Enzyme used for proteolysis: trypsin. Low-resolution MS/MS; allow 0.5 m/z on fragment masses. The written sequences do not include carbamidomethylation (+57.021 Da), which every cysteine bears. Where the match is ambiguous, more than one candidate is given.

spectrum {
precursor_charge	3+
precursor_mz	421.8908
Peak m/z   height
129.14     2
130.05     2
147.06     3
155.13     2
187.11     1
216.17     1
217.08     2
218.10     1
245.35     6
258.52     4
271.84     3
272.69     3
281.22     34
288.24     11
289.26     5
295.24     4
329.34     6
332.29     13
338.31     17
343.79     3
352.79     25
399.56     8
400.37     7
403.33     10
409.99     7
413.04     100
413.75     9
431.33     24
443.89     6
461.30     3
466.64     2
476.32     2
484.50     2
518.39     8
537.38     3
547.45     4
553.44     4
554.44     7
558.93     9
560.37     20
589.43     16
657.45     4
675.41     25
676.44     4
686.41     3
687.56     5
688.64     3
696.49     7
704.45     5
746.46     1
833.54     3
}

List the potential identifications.
FKEIADEVNAK
Assignment confidence: 99%
Could also be: none in contention

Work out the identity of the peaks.
y1 = 147.06, y3 = 332.29, y4 = 431.33, y5 = 560.37, y6 = 675.41, y6^2+ = 338.31, y7 = 746.46, y10^2+ = 558.93, b4 = 518.39, b5 = 589.43, b5^2+ = 295.24, b6 = 704.45, b6^2+ = 352.79, b7 = 833.54, y1-18 = 129.14, b6-18 = 686.41, b6-18^2+ = 343.79, y6 M+1 = 676.44

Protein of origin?
Serine hydroxymethyltransferase (glyA, A6QIV7), residues 183 to 193.